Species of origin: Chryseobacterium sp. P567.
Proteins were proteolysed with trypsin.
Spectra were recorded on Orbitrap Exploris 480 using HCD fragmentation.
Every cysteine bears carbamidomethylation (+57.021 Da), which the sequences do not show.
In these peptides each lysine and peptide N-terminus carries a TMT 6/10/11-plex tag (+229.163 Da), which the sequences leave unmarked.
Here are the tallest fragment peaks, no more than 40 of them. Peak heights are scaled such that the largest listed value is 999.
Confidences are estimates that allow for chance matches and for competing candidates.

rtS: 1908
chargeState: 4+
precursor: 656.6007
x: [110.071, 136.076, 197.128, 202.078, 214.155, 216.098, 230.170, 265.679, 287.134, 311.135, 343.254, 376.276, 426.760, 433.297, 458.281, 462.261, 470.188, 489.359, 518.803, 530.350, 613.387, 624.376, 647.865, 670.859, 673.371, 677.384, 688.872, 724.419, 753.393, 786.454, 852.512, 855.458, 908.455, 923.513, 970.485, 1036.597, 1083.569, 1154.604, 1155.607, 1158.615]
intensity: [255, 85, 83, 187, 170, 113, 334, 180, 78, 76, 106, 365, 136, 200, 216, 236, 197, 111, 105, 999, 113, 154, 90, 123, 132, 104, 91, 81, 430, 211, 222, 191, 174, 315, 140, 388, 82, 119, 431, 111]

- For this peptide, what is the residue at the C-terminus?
  Lysine, K.

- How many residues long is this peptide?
  Residues: 21.

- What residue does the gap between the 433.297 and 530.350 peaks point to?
  A difference of 97.053 is observed; it matches proline (P), residue mass 97.053.

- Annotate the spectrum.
    376.28 y1 +K
  433.30 y2 +G
  530.35 y3 +P
  265.68 y3^2
  677.38 y4 +M(+15.99)
  673.37 b5
  786.45 b6 +I
  923.51 b7 +H
  462.26 b7^2
  1036.60 b8 +I
  518.80 b8^2
  688.87 b11^2 +PEN
  753.39 b12^2 +E
  613.39 y4-CH4SO
  908.46 b16-H2O^2
  470.19 int PENE
  110.07 H immonium
  230.17 tag ion

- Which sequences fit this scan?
  SGIGEIHIPENEPGSSIM(+15.99)PGK
Match probability: 0.99